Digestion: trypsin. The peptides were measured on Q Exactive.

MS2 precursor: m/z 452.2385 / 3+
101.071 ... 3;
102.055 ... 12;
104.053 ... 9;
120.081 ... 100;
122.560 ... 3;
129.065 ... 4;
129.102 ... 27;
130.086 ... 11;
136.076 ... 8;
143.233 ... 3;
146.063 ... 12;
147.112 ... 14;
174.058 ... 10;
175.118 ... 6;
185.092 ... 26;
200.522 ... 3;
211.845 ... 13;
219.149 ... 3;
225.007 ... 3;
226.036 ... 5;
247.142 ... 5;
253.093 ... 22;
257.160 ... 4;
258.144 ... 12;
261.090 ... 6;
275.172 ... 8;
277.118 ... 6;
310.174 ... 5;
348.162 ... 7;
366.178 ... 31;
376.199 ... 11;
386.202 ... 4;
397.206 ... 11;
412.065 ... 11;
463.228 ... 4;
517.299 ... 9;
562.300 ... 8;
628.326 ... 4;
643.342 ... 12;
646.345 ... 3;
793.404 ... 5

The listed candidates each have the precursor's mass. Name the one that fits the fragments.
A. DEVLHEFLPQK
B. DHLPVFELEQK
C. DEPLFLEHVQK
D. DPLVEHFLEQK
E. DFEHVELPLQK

Option B: DHLPVFELEQK. Matched b and y ion counts: 2 for A, 10 for B, 2 for C, 3 for D and 2 for E.

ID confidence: almost certain, 99%
Fragment assignments:
mz,ion
101.07,imm Q
102.06,imm E
120.08,imm F
129.10,y1-H2O
130.09,y1-NH3
147.11,y1
219.15,internal VF-CO
247.14,internal VF
253.09,b2
257.16,y2-H2O
258.14,y2-NH3
275.17,y2
277.12,internal FE
348.16,b3-H2O
366.18,b3
386.20,y3-H2O
397.21,y6(2+)
463.23,b4
517.30,y4
562.30,b5
628.33,y5-H2O
646.35,y5
793.40,y6